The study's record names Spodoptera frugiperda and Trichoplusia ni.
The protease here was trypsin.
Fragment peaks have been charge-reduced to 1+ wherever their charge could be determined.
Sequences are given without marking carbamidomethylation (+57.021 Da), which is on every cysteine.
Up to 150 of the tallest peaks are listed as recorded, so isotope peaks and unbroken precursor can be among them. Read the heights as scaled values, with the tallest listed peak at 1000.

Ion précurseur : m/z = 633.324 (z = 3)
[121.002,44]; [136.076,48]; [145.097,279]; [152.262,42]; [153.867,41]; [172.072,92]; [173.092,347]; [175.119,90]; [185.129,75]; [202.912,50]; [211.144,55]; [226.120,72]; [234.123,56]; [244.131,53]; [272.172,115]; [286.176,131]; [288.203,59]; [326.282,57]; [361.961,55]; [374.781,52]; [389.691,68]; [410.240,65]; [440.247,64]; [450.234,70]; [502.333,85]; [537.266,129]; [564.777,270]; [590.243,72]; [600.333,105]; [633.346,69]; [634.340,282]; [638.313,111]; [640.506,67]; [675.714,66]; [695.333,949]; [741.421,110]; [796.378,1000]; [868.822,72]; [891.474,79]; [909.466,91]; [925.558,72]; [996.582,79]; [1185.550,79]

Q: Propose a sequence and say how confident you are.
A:
1. TAIATAAIEM[Oxidation]LTGTSSTSR - confident

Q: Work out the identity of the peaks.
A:
y1: 175.119
y4: 450.234
y5: 537.266
y6: 638.313
y7: 695.333
y8: 796.378
y9: 909.466
y11: 1185.550
b2: 173.092
b3: 286.176
b7: 600.333
y8-18^2+: 389.691
b5-18: 440.247
a2: 145.097
internal-AI: 185.129
internal-ATA-18: 226.120
internal-ATA: 244.131

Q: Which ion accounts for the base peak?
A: That's y8 at m/z 796.378, in other words the last 8 residues (TGTSSTSR), charge 1+.

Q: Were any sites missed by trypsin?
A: No.